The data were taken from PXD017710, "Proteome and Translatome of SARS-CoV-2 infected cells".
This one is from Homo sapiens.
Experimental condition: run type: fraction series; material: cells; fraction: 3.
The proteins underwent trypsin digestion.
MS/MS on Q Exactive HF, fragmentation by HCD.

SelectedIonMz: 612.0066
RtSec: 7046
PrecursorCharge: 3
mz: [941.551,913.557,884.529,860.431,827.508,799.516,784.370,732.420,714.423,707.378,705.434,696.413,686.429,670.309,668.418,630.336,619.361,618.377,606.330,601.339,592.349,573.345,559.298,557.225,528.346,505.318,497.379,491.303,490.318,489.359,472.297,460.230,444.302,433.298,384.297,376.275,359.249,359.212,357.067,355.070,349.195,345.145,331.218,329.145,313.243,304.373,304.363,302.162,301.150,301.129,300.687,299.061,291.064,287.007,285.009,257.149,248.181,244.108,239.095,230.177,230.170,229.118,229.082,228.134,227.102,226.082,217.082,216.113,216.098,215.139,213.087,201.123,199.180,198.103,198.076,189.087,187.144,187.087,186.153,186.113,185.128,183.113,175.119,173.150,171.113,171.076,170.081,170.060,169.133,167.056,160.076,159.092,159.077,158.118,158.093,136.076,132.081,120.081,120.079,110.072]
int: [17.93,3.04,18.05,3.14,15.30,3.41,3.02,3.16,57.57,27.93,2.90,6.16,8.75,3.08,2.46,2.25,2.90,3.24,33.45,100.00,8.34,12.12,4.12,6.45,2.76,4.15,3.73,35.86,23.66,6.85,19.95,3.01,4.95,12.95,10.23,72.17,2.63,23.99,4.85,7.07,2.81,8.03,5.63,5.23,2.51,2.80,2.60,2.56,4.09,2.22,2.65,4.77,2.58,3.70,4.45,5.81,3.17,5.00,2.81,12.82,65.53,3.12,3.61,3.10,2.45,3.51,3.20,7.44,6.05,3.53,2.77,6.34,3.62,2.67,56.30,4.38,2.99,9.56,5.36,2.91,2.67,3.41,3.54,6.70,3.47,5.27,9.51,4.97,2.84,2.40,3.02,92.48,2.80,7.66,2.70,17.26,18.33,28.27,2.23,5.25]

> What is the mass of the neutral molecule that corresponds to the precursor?
Using (m/z − 1.00728) × 3, the mass is 1832.998 Da.

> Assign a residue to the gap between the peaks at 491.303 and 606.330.
The two peaks differ by 115.027; this matches aspartate (D), residue mass 115.027.

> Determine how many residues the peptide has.
12 residues.

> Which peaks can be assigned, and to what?
y1: 376.275
y2: 491.303
y3: 606.330
y4: 707.378
b1: 359.212
b2: 472.297
b3: 601.339
b4: 714.423
b5: 827.508
b6: 884.529
b7: 941.551
y1-NH3: 359.249
b4-H2O: 696.413
a1: 331.218
a2: 444.302
a3: 573.345
a4: 686.429
a5: 799.516
a7: 913.557
int LG: 171.113
int TD-CO: 189.087
int GW-CO: 216.113
int TD: 217.082
int LGG: 228.134
int GW: 244.108
int GGW: 301.129
imm(W): 159.092
cleaved tag: 230.170

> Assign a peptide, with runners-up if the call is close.
[TMT6plex]-ELELLGGWTDDK[TMT6plex]
Match probability: 99%
Runners-up: none close

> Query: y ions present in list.
y1, y2, y3 and y4.

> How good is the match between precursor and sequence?
Calculated m/z 612.0048 implies an error of +2.9 ppm.